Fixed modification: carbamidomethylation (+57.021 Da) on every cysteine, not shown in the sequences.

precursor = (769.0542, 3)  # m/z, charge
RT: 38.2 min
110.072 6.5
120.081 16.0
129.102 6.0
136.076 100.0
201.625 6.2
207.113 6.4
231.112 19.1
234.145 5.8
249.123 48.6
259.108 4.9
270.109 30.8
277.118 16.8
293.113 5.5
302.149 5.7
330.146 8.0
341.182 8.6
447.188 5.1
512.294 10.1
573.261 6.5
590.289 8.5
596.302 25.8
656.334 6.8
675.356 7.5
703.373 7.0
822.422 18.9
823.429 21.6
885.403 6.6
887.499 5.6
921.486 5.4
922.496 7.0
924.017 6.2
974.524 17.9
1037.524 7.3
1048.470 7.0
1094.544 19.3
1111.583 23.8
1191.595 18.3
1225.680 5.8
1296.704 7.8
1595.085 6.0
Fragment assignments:
y(2) +SK: 234.145
y(5) +QNN: 590.289
y(6) +I: 703.373
y(8) +AL: 887.499
y(9) +S: 974.524
y(10) +H: 1111.583
b(2) +EF: 277.118
y(1)-H2O: 129.102
y(5)-NH3: 573.261
b(2)-H2O: 259.108
b(3)-H2O: 330.146
a(2): 249.123
internal-YE: 293.113
immonium H: 110.072
immonium F: 120.081
immonium Y: 136.076
Rank 1: EFAYEQEIALHSALIQNNSK, probability 90%
Chemical formula: C102H157N27O34
Mass error: +0.9 ppm
Matched intensity: 52%
Backbone bonds with an ion: 7 of 19
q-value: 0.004
Source protein: Interleukin-1 receptor-like 1 (Il1rl1, P14719)
Protein positions: 462-481
Organism: Mus musculus
Order not fixed by the main ion series: E1-F2, A3-L10, A13-L14, Q16-N18, S19-K20

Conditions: The sample was obtained from Mus musculus. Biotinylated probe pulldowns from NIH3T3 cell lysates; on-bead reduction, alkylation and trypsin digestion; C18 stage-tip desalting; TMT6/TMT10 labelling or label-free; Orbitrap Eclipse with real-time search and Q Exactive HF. Conditions of this sample: strain: NIH3T3; material: cell lysate; extract: biotinylated 20(S)-hydroxycholesterol probe pulldown. Cleaved with trypsin. Fragmentation: HCD.